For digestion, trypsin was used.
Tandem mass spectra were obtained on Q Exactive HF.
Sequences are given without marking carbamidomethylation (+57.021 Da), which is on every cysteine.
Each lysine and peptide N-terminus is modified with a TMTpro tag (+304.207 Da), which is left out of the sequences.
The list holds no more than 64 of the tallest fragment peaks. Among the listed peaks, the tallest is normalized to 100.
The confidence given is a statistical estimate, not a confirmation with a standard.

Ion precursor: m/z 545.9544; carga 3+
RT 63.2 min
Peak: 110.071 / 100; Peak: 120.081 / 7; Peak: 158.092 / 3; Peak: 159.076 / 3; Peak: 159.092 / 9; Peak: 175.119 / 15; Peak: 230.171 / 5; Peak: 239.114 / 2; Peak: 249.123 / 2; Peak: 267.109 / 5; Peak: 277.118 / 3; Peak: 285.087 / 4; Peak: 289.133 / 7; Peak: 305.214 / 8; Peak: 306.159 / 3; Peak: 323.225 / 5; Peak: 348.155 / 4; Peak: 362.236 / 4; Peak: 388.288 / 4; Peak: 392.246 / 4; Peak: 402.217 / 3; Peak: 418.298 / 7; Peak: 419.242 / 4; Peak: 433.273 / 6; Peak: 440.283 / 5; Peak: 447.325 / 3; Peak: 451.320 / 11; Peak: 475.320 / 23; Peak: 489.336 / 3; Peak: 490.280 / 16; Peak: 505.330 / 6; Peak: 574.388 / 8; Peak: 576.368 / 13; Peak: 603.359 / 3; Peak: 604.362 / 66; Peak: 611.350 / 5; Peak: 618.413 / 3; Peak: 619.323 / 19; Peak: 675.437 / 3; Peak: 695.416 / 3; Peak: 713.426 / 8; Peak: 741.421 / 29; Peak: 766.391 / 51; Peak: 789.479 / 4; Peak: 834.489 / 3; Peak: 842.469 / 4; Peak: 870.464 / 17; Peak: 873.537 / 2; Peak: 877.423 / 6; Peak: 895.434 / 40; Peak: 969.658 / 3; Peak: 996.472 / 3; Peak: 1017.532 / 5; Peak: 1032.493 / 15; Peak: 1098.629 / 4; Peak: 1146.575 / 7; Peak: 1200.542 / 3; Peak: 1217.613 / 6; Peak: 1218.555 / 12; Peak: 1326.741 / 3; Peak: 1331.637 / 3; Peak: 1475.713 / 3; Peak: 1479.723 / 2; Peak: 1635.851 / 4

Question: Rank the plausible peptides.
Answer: LGEHEFEALMR
Confidence: 99%
Next best: none

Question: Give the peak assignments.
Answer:
175.119: y1
306.159: y2
419.242: y3
490.280: y4
619.323: y5
766.391: y6
895.434: y7
1032.493: y8
1218.555: y10
418.298: b1
475.320: b2
604.362: b3
741.421: b4
870.464: b5
1017.532: b6
1146.575: b7
1217.613: b8
158.092: y1-NH3
289.133: y2-NH3
402.217: y3-NH3
877.423: y7-H2O
1200.542: y10-H2O
447.325: a2
576.368: a3
713.426: a4
842.469: a5
1635.851: precursor
239.114: internal-EH-CO
249.123: internal-EF-CO
267.109: internal-EH
277.118: internal-EF
348.155: internal-FEA
110.071: imm(H)
120.081: imm(F)
305.214: intact tag